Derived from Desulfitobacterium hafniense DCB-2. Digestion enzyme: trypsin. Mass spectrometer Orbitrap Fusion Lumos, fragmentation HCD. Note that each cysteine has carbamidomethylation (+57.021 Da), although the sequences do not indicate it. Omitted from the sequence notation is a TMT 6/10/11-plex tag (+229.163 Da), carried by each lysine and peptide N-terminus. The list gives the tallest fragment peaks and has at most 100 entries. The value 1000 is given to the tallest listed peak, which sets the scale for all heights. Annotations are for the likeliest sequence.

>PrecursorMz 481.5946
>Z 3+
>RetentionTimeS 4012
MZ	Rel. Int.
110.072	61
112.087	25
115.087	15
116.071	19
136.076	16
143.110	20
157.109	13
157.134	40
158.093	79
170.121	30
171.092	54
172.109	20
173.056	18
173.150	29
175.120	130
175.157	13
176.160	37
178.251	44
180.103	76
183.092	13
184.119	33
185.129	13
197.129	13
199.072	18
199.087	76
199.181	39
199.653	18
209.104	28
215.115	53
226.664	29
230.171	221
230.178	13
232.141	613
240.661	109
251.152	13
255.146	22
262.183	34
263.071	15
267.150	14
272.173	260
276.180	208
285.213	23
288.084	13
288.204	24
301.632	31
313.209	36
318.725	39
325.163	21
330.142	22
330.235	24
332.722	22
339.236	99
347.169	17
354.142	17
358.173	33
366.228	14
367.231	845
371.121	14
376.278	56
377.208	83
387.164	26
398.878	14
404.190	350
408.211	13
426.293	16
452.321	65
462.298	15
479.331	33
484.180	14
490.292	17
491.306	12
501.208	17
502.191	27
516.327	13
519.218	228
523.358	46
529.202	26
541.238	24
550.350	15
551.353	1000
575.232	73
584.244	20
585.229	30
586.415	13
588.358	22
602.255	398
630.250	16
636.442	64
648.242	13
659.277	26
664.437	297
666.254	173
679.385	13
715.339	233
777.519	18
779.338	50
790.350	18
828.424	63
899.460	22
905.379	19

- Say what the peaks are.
  y(1) 175.120
y(2) 232.141
y(3) 347.169
y(4) 404.190
y(5) 519.218
y(6) 666.254
y(7) 779.338
b(1) 367.231
b(1)++ 184.119
b(2)++ 240.661
b(3) 551.353
b(3)++ 276.180
b(4) 664.437
b(4)++ 332.722
b(5) 777.519
y(1)-H2O 157.109
y(1)-NH3 158.093
y(2)-NH3 215.115
y(3)-NH3 330.142
y(4)-NH3 387.164
y(5)-H2O 501.208
y(5)-NH3 502.191
y(6)-CH4SO 602.255
y(6)-H2O 648.242
y(7)-CH4SO 715.339
y(8)-CH4SO 828.424
y(9)-CH4SO 899.460
a(1) 339.236
a(2) 452.321
a(3) 523.358
a(4) 636.442
int. IA-CO 157.134
int. DG 173.056
int. IA 185.129
int. M[Oxidation]D 263.071
int. DGN[Deamidated] 288.084
immonium H 110.072
immonium R-NH3 112.087
tag ion 230.171

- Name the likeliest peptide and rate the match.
  HIAIIM[Oxidation]DGN[Deamidated]GR (99%)